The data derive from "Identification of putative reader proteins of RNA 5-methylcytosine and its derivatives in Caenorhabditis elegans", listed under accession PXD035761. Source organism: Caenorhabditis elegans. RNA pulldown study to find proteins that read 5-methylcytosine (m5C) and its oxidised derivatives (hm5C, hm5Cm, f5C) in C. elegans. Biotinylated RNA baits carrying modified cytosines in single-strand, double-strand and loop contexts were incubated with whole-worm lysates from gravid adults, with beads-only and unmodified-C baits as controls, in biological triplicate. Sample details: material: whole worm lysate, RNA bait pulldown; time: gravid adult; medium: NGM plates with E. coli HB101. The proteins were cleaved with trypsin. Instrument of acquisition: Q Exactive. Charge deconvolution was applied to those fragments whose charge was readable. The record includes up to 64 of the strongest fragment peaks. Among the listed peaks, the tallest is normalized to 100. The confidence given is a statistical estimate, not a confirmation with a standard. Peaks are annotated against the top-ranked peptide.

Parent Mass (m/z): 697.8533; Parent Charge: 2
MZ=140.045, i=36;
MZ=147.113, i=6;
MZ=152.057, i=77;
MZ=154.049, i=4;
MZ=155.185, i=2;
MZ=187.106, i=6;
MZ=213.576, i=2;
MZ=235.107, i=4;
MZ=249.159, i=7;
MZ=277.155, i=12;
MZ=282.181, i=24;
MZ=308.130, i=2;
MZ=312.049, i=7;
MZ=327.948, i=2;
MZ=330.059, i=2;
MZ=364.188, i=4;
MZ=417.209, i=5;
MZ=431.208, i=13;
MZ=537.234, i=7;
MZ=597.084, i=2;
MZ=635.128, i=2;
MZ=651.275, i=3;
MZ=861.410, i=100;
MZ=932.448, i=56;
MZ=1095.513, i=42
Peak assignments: y1 = 147.113 | y4 = 537.234 | y5 = 651.275 | y7 = 861.410 | y7^2+ = 431.208 | y8 = 932.448 | y9 = 1095.513 | b2 = 187.106 | b3-H2O = 282.181 | internal YA = 235.107 | internal IY-CO = 249.159 | internal IY = 277.155 | internal SIY = 364.188
Possible sequences:
  VSIYAPLNC[+57.0215]TEK | very high
Theoretical neutral mass: 1393.6912 Da
Mass error: +0.6 ppm
Bond coverage: 7 of 11
Protein's organism: Caenorhabditis elegans
Observed mass: 1393.692 Da
Residues the ladder does not order: V1-S2, P6-L7, C9-E11